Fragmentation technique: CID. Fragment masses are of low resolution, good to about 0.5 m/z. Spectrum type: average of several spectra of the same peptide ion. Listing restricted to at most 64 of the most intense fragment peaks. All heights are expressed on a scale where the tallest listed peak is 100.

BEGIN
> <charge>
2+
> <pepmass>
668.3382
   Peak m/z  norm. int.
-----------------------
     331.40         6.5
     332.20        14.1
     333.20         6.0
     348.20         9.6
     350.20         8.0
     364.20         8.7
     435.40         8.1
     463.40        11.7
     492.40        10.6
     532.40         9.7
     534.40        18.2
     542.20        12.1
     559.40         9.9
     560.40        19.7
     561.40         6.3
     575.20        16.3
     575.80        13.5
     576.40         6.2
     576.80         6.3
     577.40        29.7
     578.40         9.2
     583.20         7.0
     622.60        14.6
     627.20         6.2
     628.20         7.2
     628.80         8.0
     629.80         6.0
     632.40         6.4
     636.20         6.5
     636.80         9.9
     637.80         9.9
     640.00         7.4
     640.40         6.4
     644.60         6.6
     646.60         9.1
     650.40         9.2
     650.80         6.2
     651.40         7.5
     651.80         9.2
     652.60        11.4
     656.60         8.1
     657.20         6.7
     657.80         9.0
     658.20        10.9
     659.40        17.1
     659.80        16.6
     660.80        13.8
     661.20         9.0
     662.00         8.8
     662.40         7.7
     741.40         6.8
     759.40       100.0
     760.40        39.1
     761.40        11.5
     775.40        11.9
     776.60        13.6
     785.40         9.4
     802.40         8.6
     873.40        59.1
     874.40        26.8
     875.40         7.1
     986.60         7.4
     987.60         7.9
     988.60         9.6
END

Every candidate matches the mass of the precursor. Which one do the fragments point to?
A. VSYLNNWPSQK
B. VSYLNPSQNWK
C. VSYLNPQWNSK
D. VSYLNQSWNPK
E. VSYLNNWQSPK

VSYLNPQWNSK, labeled C.

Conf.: 99%
Labelled peaks:
* 332.20 = b3-H2O
* 348.20 = y3
* 350.20 = b3
* 435.40 = a4
* 463.40 = b4
* 534.40 = y4
* 559.40 = b5-H2O
* 560.40 = b5-NH3
* 561.40 = b5-NH3+i
* 577.40 = b5
* 578.40 = b5+i
* 659.40 = precursor-H2O(2+)
* 741.40 = y6-H2O
* 759.40 = y6
* 760.40 = y6+i
* 785.40 = b7-NH3
* 802.40 = b7
* 873.40 = y7
* 874.40 = y7+i
* 986.60 = y8
* 988.60 = b8